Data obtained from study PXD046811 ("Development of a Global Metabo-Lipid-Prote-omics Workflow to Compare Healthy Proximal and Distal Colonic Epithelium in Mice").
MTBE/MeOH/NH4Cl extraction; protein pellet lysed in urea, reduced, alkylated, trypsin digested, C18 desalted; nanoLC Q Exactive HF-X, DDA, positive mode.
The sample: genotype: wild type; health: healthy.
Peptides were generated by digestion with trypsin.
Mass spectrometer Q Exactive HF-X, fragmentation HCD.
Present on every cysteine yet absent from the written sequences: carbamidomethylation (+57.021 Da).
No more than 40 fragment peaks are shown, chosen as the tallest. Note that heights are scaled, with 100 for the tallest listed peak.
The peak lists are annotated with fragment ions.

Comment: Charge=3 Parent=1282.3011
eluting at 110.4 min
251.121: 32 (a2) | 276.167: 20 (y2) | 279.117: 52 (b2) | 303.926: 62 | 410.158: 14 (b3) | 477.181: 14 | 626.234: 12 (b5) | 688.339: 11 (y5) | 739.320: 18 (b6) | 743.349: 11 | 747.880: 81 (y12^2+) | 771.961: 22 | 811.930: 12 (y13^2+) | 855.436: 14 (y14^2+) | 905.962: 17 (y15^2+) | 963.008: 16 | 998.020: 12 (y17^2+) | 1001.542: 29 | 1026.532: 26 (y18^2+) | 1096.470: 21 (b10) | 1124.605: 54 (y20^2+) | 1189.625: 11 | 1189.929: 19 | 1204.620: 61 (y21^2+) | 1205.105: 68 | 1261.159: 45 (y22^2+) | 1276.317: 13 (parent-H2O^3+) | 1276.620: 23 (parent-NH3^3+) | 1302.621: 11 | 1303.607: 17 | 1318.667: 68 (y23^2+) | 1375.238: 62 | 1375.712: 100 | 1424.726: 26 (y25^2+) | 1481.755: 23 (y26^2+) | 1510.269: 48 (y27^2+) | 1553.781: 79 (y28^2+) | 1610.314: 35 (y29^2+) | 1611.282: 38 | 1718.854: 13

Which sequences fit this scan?
MFMSELSGNVIDICPVGALTSKPYAFTARPWETR (confident, 99%)